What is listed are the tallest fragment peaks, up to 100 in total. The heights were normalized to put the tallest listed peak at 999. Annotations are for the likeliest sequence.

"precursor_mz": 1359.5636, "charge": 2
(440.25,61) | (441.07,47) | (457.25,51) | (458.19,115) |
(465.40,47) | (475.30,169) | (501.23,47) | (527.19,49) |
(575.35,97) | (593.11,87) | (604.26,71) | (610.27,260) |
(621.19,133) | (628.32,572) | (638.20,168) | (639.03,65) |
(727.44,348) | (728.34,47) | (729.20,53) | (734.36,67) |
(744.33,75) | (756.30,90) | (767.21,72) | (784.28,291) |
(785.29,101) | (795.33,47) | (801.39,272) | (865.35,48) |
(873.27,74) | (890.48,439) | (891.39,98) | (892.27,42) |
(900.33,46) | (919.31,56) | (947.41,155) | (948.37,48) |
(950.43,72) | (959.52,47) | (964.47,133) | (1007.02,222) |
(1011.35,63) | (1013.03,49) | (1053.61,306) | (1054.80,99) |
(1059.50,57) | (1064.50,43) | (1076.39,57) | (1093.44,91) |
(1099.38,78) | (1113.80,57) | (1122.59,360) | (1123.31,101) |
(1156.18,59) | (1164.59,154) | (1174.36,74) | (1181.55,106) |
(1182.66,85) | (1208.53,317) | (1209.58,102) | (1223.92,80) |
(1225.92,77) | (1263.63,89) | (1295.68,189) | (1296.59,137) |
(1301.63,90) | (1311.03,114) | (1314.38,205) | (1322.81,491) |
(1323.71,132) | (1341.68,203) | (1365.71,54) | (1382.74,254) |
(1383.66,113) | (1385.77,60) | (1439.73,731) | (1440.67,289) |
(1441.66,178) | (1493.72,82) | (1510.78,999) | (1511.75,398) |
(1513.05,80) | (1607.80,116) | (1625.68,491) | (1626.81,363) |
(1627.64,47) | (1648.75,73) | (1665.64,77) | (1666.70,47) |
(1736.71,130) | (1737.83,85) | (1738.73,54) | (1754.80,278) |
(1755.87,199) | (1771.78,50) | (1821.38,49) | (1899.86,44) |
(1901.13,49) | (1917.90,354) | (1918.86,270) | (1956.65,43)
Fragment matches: [(457.25, "b4-H2O"), (458.19, "b4-NH3"), (475.30, "b4"), (527.19, "y4"), (610.27, "a5 or y5-H2O"), (621.19, "b5-NH3"), (628.32, "y5"), (638.20, "b5"), (639.03, "b5 iso1"), (727.44, "y6"), (728.34, "y6 iso1"), (784.28, "b6-NH3"), (785.29, "b6-NH3 iso1"), (801.39, "b6"), (890.48, "y7"), (891.39, "y7 iso1"), (947.41, "b7-NH3"), (948.37, "b7-NH3 iso1"), (959.52, "y16++"), (964.47, "b7"), (1053.61, "y8"), (1054.80, "y8 iso1"), (1076.39, "b8-NH3"), (1093.44, "b8"), (1122.59, "y18++"), (1164.59, "y9-NH3"), (1181.55, "y9"), (1182.66, "y9 iso1"), (1208.53, "b9"), (1209.58, "b9 iso1"), (1295.68, "y10"), (1296.59, "y10 iso1"), (1365.71, "y11-NH3"), (1382.74, "y11"), (1383.66, "y11 iso1"), (1439.73, "y12"), (1440.67, "y12 iso1"), (1493.72, "y13-NH3"), (1510.78, "y13"), (1511.75, "y13 iso1"), (1607.80, "y14-H2O"), (1625.68, "y14"), (1626.81, "y14 iso1"), (1648.75, "b14-NH3"), (1665.64, "b14"), (1666.70, "b14 iso1"), (1754.80, "y15"), (1755.87, "y15 iso1"), (1899.86, "y16-H2O"), (1917.90, "y16"), (1918.86, "y16 iso1")]
Suggested sequence: NTSD(+57.02)YYYEDAGSNQYYVTQHDK (0.50); (+57.02)-NTSDYYYEDAGSNQYYVTQHDK (0.20)
The peaks do not settle the modification site.
Precursor neutral mass: 2717.113 Da

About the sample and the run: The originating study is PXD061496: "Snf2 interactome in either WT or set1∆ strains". Sample organism: Saccharomyces cerevisiae. Proteins were digested with trypsin. Instrument = Orbitrap Fusion. MS2 resolution: low (0.5 m/z tolerance).